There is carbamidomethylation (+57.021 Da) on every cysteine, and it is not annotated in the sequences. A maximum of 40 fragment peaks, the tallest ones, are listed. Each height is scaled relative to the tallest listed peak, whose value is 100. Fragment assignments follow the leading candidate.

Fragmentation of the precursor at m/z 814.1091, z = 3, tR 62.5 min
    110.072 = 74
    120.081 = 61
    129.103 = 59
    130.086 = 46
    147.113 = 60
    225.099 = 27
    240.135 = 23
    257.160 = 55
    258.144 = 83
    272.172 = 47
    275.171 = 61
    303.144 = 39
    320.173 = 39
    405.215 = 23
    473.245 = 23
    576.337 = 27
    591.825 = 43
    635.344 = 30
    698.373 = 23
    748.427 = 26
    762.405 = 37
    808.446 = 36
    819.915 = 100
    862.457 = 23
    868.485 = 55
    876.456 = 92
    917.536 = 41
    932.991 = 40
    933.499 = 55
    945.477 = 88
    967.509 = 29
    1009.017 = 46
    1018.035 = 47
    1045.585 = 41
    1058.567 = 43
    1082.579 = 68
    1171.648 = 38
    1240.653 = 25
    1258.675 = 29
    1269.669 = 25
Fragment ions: imm(H) at 110.072 | y1-H2O+ at 129.103 | y1-NH3+ at 130.086 | y1+ at 147.113 | SH internal at 225.099 | y2-H2O+ at 257.160 | y2-NH3+ at 258.144 | y2+ at 275.171 | b2-NH3+ at 303.144 | b2+ at 320.173 | b8++ at 473.245 | y5+ at 576.337 | y10++ at 591.825 | y11++ at 635.344 | b12++ at 698.373 | y13++ at 748.427 | b13++ at 762.405 | prec-NH3+++ at 808.446 | b14++ at 819.915 | b15++ at 876.456 | y8+ at 917.536 | b16++ at 932.991 | b16++ 13C at 933.499 | b8+ at 945.477 | b17-H2O++ at 967.509 | b18-H2O++ at 1018.035 | y9+ at 1045.585 | b9+ at 1058.567 | b10+ at 1171.648 | b11-H2O+ at 1240.653 | b11+ at 1258.675 | y11+ at 1269.669
Top candidate: YRPQTLADLISHQDILSTIQK [confident]
Modifications: none
Chemical formula: C108H178N30O34
Monoisotopic mass: 2439.3122 Da
Intensity explained: 81%
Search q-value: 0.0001
Organism: Mus musculus
Order not shown by the fragments: Y1-R2, P3-D8, S17-I19

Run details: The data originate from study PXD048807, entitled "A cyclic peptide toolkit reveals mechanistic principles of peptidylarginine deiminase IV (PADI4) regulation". The analysed material came from Mus musculus. Experimental condition: strain: E14 mouse embryonic stem cells; material: cell lysate; genotype: stable expression of human PADI4; extract: cyclic peptide pull-down. The proteins had been digested by trypsin. Instrument and fragmentation method: Q Exactive, HCD.